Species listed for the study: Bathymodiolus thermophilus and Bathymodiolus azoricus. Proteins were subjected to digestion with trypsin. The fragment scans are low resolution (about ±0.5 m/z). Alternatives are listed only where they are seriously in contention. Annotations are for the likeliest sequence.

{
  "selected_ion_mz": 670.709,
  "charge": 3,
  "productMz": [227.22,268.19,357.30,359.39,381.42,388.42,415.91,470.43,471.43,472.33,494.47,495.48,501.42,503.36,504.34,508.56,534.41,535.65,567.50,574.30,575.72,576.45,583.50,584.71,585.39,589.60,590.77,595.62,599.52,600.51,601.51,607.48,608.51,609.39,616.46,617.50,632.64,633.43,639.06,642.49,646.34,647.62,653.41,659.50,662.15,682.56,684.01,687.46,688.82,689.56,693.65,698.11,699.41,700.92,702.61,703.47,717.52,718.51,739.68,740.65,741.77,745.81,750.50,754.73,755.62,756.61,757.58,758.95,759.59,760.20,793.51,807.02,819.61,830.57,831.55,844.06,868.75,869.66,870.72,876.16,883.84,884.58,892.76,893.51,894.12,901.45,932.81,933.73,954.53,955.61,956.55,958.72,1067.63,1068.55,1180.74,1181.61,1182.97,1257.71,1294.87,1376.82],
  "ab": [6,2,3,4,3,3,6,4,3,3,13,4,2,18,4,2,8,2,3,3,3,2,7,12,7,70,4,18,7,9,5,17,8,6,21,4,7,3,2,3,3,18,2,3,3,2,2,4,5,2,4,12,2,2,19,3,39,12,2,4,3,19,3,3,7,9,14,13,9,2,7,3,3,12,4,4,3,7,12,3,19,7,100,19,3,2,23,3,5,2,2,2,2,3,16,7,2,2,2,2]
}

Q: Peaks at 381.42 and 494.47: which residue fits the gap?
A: Difference 113.05, in line with leucine or isoleucine (L/I) (residue mass 113.08).

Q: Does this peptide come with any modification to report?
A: No.

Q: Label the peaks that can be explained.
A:
388.42,y3
503.36,y4
616.46,y5
717.52,y6
830.57,y7
958.72,y8
702.61,y13++
758.95,y14++
844.06,y16++
892.76,y17++
227.22,b2
381.42,b4
494.47,b5
607.48,b6
793.51,b8
1180.74,b12
647.62,b13++
698.11,b14++
876.16,b17++
932.81,b18++
600.51,y11-H2O++
589.60,b6-H2O
495.48,b5 M+1
504.34,y4 M+1
590.77,b6-H2O M+1
608.51,b6 M+1
617.50,y5 M+1
718.51,y6 M+1
831.55,y7 M+1
1181.61,b12 M+1

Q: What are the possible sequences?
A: ILPGIIGEDSGQLTLDQLK (99%)

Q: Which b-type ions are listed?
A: b2, b4, b5, b6, b8, b12, b13, b14, b17 and b18.

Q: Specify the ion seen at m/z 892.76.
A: It is y17++ at m/z 892.76: the last 17 residues (PGIIGEDSGQLTLDQLK), charge 2+.

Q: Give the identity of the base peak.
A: The annotation at m/z 892.76 is y17++, which stands for the last 17 residues (PGIIGEDSGQLTLDQLK), charge 2+.